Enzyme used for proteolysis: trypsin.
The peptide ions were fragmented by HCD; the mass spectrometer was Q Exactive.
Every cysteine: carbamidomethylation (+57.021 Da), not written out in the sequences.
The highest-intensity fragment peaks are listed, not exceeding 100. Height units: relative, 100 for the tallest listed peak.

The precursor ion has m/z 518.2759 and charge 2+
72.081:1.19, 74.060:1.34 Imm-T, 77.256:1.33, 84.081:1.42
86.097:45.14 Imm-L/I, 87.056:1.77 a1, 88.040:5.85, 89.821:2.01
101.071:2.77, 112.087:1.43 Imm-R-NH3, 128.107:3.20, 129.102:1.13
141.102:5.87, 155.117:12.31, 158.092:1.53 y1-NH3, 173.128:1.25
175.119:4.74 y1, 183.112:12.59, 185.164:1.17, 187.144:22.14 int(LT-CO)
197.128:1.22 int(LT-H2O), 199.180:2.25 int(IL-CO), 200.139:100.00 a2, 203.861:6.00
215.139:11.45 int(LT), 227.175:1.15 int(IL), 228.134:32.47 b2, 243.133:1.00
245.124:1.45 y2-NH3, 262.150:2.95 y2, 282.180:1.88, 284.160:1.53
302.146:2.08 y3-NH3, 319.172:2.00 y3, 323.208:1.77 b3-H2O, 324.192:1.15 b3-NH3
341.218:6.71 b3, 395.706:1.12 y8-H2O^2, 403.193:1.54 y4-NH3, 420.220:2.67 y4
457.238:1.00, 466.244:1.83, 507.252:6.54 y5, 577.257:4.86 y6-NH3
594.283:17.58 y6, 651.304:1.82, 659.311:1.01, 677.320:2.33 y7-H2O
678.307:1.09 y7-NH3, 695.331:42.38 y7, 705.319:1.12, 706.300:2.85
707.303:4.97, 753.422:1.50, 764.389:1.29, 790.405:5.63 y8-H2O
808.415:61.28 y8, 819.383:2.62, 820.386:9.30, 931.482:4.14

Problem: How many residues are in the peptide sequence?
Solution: Residue count: 10.

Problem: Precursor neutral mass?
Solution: It is 1034.537 Da, since (m/z − 1.00728) × 2 gives that value.

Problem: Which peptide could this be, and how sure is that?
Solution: NILTSSTGSR [firm]

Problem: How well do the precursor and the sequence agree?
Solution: The m/z calculates to 518.2751, so the error is +1.6 ppm.

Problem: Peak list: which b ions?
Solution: b2 and b3.

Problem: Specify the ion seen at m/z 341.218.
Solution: The peak at m/z 341.218 belongs to b3, i.e. the first 3 residues (NIL), charge 1+.

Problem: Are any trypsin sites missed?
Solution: No, none.